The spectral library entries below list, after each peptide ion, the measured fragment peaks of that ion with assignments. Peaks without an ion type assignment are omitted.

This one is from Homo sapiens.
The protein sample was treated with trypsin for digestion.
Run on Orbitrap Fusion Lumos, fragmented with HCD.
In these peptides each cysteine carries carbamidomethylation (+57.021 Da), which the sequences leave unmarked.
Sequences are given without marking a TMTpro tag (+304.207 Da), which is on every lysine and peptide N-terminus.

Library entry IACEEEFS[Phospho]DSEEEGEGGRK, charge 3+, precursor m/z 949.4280
[
	120.081[11] <immonium F>
	217.082[9] <internal-SE>
	232.075[10] <internal-AC>
	241.082[14] <internal-EE-18>
	259.092[13] <internal-EE>
	304.211[8] <y2^2>
	305.215[100] <tag ion>
	361.117[9] <internal-ACE>
	361.235[13] <y4^2>
	390.304[59] <a1>
	418.299[91] <b1>
	451.320[58] <y1>
	454.268[23] <y6^2>
	489.336[37] <b2>
	583.310[13] <y8^2>
	621.371[12] <a3>
	649.367[16] <b3>
	691.348[31] <y10^2>
	704.438[14] <y4-17>
	721.464[33] <y4>
	748.860[10] <y11^2>
	750.411[10] <a4>
	778.408[25] <b4>
	890.498[9] <y6-17>
	891.502[10] <y6-17+i>
	907.451[25] <b5>
	907.529[22] <y6>
	1036.493[33] <b6>
	1036.568[9] <y7>
	1165.602[10] <y8>
	1367.610[17] <b9-98>
	1381.687[27] <y10>
	1712.800[9] <y13-98>
	1713.805[18] <y13-98+i>
]
Probability: 99%

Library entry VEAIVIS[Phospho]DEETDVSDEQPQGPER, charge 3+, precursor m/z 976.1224
[
	175.119[20] <y1>
	217.082[7] <internal-TD>
	226.119[11] <internal-QP>
	241.082[11] <internal-EE-18>
	245.077[7] <internal-DE>
	259.093[6] <internal-EE>
	284.124[8] <internal-GPE>
	305.215[37] <tag ion>
	401.215[9] <y3>
	404.283[22] <b1>
	441.209[8] <y4-17>
	458.236[17] <y4>
	533.325[24] <b2>
	604.363[66] <b3>
	666.321[9] <y6-17>
	683.347[83] <y6>
	689.452[10] <a4>
	717.447[100] <b4>
	811.405[13] <y7>
	816.515[74] <b5>
	911.580[8] <b6-18>
	929.599[9] <b6>
	940.449[25] <y8>
	1055.477[19] <y9>
	1113.646[7] <b8-98>
	1142.507[38] <y10>
	1241.577[13] <y11>
	1356.600[8] <y12>
	1457.651[6] <y13>
]
Probability: 99%

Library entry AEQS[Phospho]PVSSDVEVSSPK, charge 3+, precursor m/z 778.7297
[
	272.088[10] <internal-SSD-18>
	274.690[15] <y2^2>
	290.098[11] <internal-SSD>
	305.215[45] <tag ion>
	376.251[16] <b1>
	451.320[65] <y1>
	505.294[19] <b2>
	548.373[100] <y2>
	585.292[7] <internal-PVSSDV>
	633.352[19] <b3>
	635.405[21] <y3>
	702.374[59] <b4-98>
	722.437[31] <y4>
	799.427[7] <b5-98>
	821.505[9] <y5>
	898.494[19] <b6-98>
	950.548[7] <y6>
	968.476[8] <a6>
	996.471[19] <b6>
	1065.492[10] <b7-18>
	1187.584[13] <b9-98>
	1285.563[6] <b9>
]
Probability: 99%